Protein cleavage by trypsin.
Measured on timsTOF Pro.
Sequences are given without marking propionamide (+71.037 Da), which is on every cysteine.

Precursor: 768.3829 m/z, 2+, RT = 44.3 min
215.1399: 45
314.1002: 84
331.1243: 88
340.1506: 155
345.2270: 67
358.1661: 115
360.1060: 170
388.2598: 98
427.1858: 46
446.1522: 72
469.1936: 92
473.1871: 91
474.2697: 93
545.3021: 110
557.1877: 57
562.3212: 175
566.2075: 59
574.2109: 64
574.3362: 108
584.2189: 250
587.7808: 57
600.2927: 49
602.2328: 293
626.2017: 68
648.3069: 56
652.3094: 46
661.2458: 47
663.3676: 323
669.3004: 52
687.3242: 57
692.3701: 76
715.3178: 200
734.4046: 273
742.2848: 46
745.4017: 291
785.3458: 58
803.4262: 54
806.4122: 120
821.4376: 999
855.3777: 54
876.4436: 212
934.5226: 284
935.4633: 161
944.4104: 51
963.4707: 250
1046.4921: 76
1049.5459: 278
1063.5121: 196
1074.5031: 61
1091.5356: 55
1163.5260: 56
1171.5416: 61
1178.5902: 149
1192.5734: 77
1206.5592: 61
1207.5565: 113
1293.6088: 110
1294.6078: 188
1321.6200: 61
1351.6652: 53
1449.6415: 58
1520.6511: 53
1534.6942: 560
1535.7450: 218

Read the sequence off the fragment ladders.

Charge 2+ and m/z 768.3829 put the neutral mass of the precursor at 1534.751 Da.

y series, read from the C-terminus, beginning at water plus a proton (19.018):
y ion 388.2598: +369.2420 = a gap, not read here
y ion 562.3212: +174.0614 = a mass that would fit C(+71.04), or S + S
y ion 663.3676: +101.0464 = T
y ion 734.4046: +71.0370 = A
y ion 821.4376: +87.0330 = S
y ion 934.5226: +113.0850 = L/I
y ion 1049.5459: +115.0233 = D
y ion 1178.5902: +129.0443 = E
y ion 1293.6088: +115.0186 = D
From the final y ion to the full peptide (MH+): 242.15 = tentatively K + N, order unknown

b series from the N-terminal end, starting value H+ (1.007):
b ion 358.1661: +357.1588 = a gap, not read here
b ion 602.2328: +244.0667 = tentatively D + E, order unknown
b ion 715.3178: +113.0850 = L/I

That gives [242.15]DEDLSAT[174.0614][369.2420]; these steps do not settle the rest. Read L as L or I.

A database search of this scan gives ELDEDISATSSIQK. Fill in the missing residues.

242.15 Da is EL, whose residues add up to 242.127.
174.0614 Da is SS, whose residues add up to 174.064.
369.2420 Da is IQK, whose residues add up to 369.238.
The whole peptide comes to 1534.736 Da, against 1534.751 measured.

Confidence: 99%
Assigned peaks: 821.4376 = y8, 663.3676 = y6, 602.2328 = b5, 934.5226 = y9, 1049.5459 = y10, 734.4046 = y7, 584.2189 = b5-H2O, 1535.7450 = prec, 715.3178 = b6, 562.3212 = y5, 360.1060 = internal DED, 340.1506 = b3-H2O, 1178.5902 = y11, 358.1661 = b3, 1293.6088 = y12, 388.2598 = y3, 469.1936 = b4-H2O, 473.1871 = internal LDED, 687.3242 = a6, 855.3777 = b8-H2O, 803.4262 = y8-H2O, 215.1399 = a2
Likely co-fragmented peptide: TLEQQENFAEVAR, 2+, precursor 767.89. Ions: 345.2270 = y3, 474.2697 = y4, 545.3021 = y5, 692.3701 = y6, 806.4122 = y7, 935.4633 = y8, 1063.5121 = y9